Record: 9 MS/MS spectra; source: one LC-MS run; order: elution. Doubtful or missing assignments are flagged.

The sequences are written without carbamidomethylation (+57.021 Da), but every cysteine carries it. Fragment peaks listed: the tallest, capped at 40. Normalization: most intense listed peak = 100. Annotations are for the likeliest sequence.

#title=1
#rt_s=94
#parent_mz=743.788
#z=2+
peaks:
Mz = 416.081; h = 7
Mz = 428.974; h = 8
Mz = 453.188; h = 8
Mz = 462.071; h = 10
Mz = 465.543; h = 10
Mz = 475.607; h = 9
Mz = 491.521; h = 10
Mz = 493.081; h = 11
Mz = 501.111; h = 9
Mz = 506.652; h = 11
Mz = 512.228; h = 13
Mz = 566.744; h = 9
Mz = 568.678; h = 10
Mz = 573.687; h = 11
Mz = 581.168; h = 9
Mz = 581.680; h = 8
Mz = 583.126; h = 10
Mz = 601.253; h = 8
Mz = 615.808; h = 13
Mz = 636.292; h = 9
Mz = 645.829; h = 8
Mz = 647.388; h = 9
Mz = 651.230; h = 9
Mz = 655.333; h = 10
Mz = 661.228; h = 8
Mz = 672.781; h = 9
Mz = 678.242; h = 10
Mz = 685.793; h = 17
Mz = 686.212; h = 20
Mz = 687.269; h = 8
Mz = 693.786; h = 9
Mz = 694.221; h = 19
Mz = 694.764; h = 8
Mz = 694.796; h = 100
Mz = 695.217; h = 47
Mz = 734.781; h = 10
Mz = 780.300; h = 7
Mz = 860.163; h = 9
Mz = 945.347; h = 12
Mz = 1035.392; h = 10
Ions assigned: 694.796 is p-H3PO4^2; 734.781 is p-H2O^2
Assignment: (pyro)-QYEEFAMS(ph)YQK
Confidence in the match: 35%
Alternative assignments: (pyro)-QYEEFAMSY(ph)QK (20%)
The site of the modification is ambiguous.
Precursor neutral mass: 1485.561 Da

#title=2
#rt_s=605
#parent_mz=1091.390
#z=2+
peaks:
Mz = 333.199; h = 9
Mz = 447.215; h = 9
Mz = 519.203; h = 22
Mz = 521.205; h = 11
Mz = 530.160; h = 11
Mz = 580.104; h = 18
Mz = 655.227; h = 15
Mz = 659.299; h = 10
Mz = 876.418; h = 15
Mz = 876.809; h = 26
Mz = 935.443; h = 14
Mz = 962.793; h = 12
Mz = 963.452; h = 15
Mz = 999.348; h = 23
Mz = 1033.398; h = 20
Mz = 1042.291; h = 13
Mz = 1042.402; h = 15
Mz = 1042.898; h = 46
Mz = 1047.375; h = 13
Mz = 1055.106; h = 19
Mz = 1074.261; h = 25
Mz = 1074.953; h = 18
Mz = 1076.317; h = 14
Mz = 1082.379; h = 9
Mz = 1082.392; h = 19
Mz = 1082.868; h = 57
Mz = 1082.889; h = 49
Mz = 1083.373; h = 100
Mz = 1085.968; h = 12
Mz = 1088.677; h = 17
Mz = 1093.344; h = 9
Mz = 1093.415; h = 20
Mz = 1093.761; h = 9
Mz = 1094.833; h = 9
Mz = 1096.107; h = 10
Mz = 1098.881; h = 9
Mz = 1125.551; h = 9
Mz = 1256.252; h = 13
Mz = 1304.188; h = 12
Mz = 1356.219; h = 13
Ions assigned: 447.215 is y(4); 519.203 is b(4); 655.227 is b(11)-H3PO4^2; 876.418 is y(8); 876.809 is b(15)-H3PO4^2; 963.452 is y(9); 1042.291 is b(8)-NH3; 1042.402 is p-H3PO4^2; 1082.379 is p-H2O^2; 1082.868 is p-NH3^2; 1083.373 is p-NH3^2 iso1
Assignment: CRSDS(ph)EDECSTQEADGQK
Confidence in the match: 70%
Alternative assignments: CRS(ph)DSEDECSTQEADGQK (10%); CRSDSEDECS(ph)TQEADGQK (5%)
The site of the modification is ambiguous.
Precursor neutral mass: 2180.765 Da

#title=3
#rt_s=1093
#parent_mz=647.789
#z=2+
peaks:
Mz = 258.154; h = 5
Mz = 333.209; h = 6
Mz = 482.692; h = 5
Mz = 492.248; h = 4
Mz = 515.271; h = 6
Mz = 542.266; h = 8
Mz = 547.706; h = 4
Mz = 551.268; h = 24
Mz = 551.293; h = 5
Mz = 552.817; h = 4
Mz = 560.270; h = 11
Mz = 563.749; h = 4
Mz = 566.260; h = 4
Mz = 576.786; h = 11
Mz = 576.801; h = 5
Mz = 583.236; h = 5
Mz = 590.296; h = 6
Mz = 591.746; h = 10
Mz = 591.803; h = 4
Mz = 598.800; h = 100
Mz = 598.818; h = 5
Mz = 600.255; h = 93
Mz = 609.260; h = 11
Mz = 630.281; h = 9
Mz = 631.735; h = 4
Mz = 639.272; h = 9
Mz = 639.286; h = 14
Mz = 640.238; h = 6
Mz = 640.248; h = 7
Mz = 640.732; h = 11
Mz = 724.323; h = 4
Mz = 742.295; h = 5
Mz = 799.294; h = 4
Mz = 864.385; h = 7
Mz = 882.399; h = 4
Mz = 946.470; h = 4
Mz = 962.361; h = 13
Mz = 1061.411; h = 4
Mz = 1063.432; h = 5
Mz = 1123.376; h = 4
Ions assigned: 258.154 is b(2); 333.209 is y(3); 492.248 is b(4); 598.800 is p-H3PO4^2; 639.272 is p-NH3^2; 742.295 is b(6)-H2O; 864.385 is b(8)-H3PO4; 962.361 is b(8); 1061.411 is b(9)
Assignment: RTSFS(ph)TSDVSK
Confidence in the match: 55%
Alternative assignments: RTSFSTS(ph)DVSK (15%); RTSFST(ph)SDVSK (15%); RTS(ph)FSTSDVSK (5%)
The site of the modification is ambiguous.
Protein's organism: Homo sapiens
Precursor neutral mass: 1293.563 Da

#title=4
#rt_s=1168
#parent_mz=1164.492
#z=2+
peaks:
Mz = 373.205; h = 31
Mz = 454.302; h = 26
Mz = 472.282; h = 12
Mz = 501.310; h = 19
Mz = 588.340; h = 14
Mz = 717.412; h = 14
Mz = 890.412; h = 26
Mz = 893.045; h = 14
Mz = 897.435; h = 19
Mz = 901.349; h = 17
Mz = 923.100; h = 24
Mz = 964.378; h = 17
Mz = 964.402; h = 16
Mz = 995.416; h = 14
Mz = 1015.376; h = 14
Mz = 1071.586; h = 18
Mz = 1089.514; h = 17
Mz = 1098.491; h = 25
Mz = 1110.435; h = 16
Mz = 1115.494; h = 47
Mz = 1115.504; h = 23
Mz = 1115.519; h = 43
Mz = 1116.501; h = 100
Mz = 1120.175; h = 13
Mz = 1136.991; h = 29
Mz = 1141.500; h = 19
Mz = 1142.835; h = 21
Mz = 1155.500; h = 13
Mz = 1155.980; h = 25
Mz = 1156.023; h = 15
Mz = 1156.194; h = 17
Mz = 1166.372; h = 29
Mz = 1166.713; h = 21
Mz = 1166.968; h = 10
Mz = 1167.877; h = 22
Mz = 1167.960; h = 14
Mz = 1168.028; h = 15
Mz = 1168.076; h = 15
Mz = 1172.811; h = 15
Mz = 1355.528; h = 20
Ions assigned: 373.205 is y(3); 472.282 is b(5); 501.310 is y(4); 588.340 is y(5); 897.435 is b(10)-H3PO4; 964.378 is y(17)^2; 995.416 is b(10); 1089.514 is y(9); 1110.435 is b(11); 1115.504 is p-H3PO4^2; 1141.500 is b(12)-H3PO4; 1155.500 is p-H2O^2; 1155.980 is p-NH3^2
Assignment: VSTLAGPSS(ph)DDENEEESKPEK
Confidence in the match: 50%
Alternative assignments: VSTLAGPS(ph)SDDENEEESKPEK (40%)
The site of the modification is ambiguous.
Protein's organism: Homo sapiens
Precursor neutral mass: 2326.969 Da

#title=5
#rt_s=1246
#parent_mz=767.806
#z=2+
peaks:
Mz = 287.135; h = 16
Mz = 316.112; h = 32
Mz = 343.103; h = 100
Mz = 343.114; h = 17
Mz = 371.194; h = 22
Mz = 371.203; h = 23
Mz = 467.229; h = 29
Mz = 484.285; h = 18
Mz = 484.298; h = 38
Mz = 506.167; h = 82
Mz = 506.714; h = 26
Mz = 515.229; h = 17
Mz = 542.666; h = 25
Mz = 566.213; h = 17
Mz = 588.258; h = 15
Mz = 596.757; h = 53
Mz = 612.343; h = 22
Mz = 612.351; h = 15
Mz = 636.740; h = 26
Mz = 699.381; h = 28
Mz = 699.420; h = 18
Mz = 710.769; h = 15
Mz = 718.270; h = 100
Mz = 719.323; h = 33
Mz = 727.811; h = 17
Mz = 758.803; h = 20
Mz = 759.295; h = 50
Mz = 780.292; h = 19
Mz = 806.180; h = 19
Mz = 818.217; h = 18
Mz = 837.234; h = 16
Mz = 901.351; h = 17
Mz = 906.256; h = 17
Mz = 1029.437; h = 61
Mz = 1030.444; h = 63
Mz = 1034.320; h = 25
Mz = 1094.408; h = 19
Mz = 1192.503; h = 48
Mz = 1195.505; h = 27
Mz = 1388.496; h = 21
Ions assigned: 343.103 is b(2); 371.203 is y(3); 484.285 is y(4); 506.167 is b(3); 506.714 is y(8)-NH3^2; 515.229 is y(8)^2; 596.757 is y(9)^2; 612.343 is y(5); 699.381 is y(6); 718.270 is y(10)^2; 758.803 is p-H2O^2; 759.295 is p-NH3^2; 818.217 is b(5)-H2O; 1029.437 is y(8); 1030.444 is y(8) iso1; 1192.503 is y(9); 1388.496 is b(10)
Assignment: VY(ph)YSY(ph)SQISHK
Confidence in the match: 99%
Modifications: phosphorylation on Y2 and phosphorylation on Y5
Calculated mass: 1533.5942 Da
Intensity explained: 60%
Protein's organism: Homo sapiens
Precursor neutral mass: 1533.597 Da

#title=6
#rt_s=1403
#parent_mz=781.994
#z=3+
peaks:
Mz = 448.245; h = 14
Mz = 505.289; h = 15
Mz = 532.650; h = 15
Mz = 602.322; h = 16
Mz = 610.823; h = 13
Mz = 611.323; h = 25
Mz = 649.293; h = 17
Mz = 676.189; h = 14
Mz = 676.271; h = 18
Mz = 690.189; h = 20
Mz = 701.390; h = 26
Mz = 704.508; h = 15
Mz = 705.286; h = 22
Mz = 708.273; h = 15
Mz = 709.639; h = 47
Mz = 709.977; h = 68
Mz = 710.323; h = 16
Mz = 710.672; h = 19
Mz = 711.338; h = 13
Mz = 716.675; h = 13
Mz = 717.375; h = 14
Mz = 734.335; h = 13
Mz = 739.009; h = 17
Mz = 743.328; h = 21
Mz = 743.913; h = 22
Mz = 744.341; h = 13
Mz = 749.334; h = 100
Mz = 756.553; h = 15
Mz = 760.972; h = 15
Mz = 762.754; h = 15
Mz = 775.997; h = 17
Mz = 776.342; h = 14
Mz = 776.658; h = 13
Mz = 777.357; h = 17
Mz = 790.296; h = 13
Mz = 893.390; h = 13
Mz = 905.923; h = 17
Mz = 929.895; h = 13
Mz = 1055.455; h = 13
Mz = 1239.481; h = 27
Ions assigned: 448.245 is y(8)^2; 610.823 is y(11)^2; 676.271 is b(12)-H3PO4^2; 701.390 is y(6); 749.334 is p-H3PO4^3; 775.997 is p-H2O^3
Assignment: TNSS(ph)DSERS(ph)PDLGHSTQIPR
Confidence in the match: 15%
Alternative assignments: T(ph)NSSDSERS(ph)PDLGHSTQIPR (10%); TNSSDS(ph)ERS(ph)PDLGHSTQIPR (10%); TNS(ph)SDSERS(ph)PDLGHSTQIPR (10%)
The site of the modification is ambiguous.
Precursor neutral mass: 2342.960 Da

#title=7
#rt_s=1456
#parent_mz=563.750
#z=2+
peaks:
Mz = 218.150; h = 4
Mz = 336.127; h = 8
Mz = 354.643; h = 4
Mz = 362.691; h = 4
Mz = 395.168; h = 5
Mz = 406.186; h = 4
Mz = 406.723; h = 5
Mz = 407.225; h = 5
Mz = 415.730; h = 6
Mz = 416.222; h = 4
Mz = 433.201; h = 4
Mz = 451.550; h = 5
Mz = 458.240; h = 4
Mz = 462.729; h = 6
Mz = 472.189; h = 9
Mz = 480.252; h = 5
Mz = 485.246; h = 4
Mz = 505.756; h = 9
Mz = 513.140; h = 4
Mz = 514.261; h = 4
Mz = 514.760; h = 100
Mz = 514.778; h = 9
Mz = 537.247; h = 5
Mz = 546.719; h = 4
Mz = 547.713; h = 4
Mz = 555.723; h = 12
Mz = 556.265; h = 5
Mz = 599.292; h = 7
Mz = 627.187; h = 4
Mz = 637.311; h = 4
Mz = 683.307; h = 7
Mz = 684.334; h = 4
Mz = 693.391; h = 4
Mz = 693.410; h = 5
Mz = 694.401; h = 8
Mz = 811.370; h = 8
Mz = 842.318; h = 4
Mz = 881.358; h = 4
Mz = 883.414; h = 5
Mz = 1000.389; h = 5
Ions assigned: 218.150 is y(2); 336.127 is b(3)-H3PO4; 406.186 is b(7)-H3PO4^2; 406.723 is y(7)-H2O^2; 415.730 is y(7)^2; 480.252 is y(8)^2; 514.760 is p-H3PO4^2; 683.307 is b(6)-H3PO4; 693.391 is y(6); 811.370 is b(7)-H3PO4
Assignment: S(ph)EHSLFQAK
Confidence in the match: 98%
Modifications: phosphorylation on S1
Calculated mass: 1125.4856 Da
Intensity explained: 49%
Protein's organism: Homo sapiens
Precursor neutral mass: 1125.485 Da

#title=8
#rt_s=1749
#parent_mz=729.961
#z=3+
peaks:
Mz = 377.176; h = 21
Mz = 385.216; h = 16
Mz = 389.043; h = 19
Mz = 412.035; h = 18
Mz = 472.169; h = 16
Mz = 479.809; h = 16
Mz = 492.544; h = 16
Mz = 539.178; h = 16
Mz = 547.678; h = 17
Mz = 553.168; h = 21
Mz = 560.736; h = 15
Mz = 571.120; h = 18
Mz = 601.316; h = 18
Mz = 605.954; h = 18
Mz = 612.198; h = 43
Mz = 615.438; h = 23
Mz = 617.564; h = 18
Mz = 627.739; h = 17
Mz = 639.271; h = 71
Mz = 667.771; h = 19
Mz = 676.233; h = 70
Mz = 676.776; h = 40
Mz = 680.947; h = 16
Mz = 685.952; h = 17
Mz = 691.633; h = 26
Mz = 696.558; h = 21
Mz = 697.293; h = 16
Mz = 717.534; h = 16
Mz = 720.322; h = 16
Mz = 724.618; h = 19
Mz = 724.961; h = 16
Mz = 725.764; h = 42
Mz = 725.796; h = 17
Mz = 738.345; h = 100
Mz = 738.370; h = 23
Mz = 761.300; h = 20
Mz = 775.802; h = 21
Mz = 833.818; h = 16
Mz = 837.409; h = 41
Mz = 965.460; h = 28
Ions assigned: 377.176 is y(3); 547.678 is b(9)^2; 612.198 is b(10)^2; 639.271 is y(5); 676.233 is b(11)^2; 676.776 is b(12)-H3PO4^2; 697.293 is p-H3PO4^3; 720.322 is y(6)-H2O; 725.764 is b(12)^2; 738.345 is y(6); 837.409 is y(7); 965.460 is y(8)
Assignment: QTRSS(ph)GS(ph)ETEQVVDFSDR
Confidence in the match: 15%
Alternative assignments: QTRS(ph)SGS(ph)ETEQVVDFSDR (15%); QTRS(ph)S(ph)GSETEQVVDFSDR (15%); QTRSSGS(ph)ET(ph)EQVVDFSDR (10%)
The site of the modification is ambiguous.
Precursor neutral mass: 2186.861 Da

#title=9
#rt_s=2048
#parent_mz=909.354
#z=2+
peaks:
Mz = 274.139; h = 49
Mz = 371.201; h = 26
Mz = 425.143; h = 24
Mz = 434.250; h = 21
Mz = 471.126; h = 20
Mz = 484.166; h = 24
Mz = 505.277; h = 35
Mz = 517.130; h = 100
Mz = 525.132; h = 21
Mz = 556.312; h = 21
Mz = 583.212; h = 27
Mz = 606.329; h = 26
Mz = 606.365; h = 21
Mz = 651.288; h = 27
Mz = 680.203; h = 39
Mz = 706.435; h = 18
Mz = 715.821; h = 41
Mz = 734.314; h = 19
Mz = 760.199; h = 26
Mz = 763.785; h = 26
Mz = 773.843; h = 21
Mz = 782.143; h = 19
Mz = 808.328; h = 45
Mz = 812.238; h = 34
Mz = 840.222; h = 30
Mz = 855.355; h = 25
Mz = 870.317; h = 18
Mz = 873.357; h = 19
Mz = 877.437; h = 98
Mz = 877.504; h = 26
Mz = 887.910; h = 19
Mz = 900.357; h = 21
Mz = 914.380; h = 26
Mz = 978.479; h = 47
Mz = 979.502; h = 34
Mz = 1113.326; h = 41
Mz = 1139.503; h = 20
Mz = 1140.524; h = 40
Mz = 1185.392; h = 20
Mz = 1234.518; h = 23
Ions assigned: 505.277 is y(4); 517.130 is b(4); 606.329 is y(5); 651.288 is y(11)^2; 680.203 is b(5); 808.328 is y(13)^2; 840.222 is b(6); 877.437 is y(8); 900.357 is p-H2O^2; 978.479 is y(9); 1113.326 is b(9)
Assignment: SDAY(ph)YCTGDVTAWTK
Confidence in the match: 90%
Modifications: phosphorylation on Y4
Calculated mass: 1816.7015 Da
Intensity explained: 41%
Protein's organism: Homo sapiens
Precursor neutral mass: 1816.693 Da

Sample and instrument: The sample was taken from Homo sapiens. Conditions of this sample: strain: HEK293T; material: cell lysate; extract: TiO2 phosphopeptide enrichment. The protein sample was treated with trypsin for digestion.